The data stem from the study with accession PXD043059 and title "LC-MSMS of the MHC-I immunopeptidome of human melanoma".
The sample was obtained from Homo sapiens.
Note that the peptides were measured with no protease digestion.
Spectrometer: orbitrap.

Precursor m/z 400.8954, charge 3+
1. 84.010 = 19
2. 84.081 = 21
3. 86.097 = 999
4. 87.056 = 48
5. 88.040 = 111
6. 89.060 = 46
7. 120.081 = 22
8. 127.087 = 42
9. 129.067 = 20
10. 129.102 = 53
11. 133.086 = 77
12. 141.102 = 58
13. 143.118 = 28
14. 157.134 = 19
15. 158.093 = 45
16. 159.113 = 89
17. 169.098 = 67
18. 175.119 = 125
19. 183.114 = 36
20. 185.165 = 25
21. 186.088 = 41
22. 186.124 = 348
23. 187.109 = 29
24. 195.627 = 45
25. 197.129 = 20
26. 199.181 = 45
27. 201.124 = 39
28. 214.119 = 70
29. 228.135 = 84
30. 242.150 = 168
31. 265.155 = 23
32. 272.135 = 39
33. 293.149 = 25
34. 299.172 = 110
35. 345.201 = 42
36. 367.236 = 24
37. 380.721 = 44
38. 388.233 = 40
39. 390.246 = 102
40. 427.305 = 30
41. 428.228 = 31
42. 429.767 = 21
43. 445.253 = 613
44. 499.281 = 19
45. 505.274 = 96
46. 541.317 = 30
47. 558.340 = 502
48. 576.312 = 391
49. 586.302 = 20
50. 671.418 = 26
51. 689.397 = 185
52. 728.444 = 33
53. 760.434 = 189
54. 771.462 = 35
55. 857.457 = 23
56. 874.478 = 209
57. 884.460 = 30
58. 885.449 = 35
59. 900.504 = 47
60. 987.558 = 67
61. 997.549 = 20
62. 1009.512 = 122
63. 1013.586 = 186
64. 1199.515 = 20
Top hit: NVINALADSKR (prob. 99%)
Precursor error: +1.8 ppm
Matched intensity: 54%
Backbone bonds with an ion: 8 of 10
Source protein: Kinesin-like protein KIF18A (KIF18A, Q8NI77)
Organism: Homo sapiens
Order not fixed by the main ion series: N1-V2, S9-K10
Fragment matches:
1. 84.010 = 19 (unassigned)
2. 84.081 = 21 (imm(K-NH3))
3. 86.097 = 999 (imm(L/I))
4. 87.056 = 48 (a1)
5. 88.040 = 111 (imm(D))
6. 89.060 = 46 (unassigned)
7. 120.081 = 22 (unassigned)
8. 127.087 = 42 (unassigned)
9. 129.067 = 20 (unassigned)
10. 129.102 = 53 (unassigned)
11. 133.086 = 77 (unassigned)
12. 141.102 = 58 (unassigned)
13. 143.118 = 28 (unassigned)
14. 157.134 = 19 (unassigned)
15. 158.093 = 45 (y1-NH3)
16. 159.113 = 89 (unassigned)
17. 169.098 = 67 (unassigned)
18. 175.119 = 125 (y1)
19. 183.114 = 36 (unassigned)
20. 185.165 = 25 (unassigned)
21. 186.088 = 41 (internal-NA)
22. 186.124 = 348 (a2)
23. 187.109 = 29 (unassigned)
24. 195.627 = 45 (y3^2+)
25. 197.129 = 20 (unassigned)
26. 199.181 = 45 (unassigned)
27. 201.124 = 39 (unassigned)
28. 214.119 = 70 (b2)
29. 228.135 = 84 (internal-IN)
30. 242.150 = 168 (unassigned)
31. 265.155 = 23 (unassigned)
32. 272.135 = 39 (unassigned)
33. 293.149 = 25 (unassigned)
34. 299.172 = 110 (internal-INA)
35. 345.201 = 42 (y6^2+)
36. 367.236 = 24 (unassigned)
37. 380.721 = 44 (y7^2+)
38. 388.233 = 40 (unassigned)
39. 390.246 = 102 (y3)
40. 427.305 = 30 (unassigned)
41. 428.228 = 31 (unassigned)
42. 429.767 = 21 (unassigned)
43. 445.253 = 613 (unassigned)
44. 499.281 = 19 (unassigned)
45. 505.274 = 96 (y4)
46. 541.317 = 30 (unassigned)
47. 558.340 = 502 (unassigned)
48. 576.312 = 391 (y5)
49. 586.302 = 20 (unassigned)
50. 671.418 = 26 (unassigned)
51. 689.397 = 185 (y6)
52. 728.444 = 33 (unassigned)
53. 760.434 = 189 (y7)
54. 771.462 = 35 (unassigned)
55. 857.457 = 23 (y8-NH3)
56. 874.478 = 209 (y8)
57. 884.460 = 30 (unassigned)
58. 885.449 = 35 (unassigned)
59. 900.504 = 47 (unassigned)
60. 987.558 = 67 (y9)
61. 997.549 = 20 (unassigned)
62. 1009.512 = 122 (unassigned)
63. 1013.586 = 186 (unassigned)
64. 1199.515 = 20 (unassigned)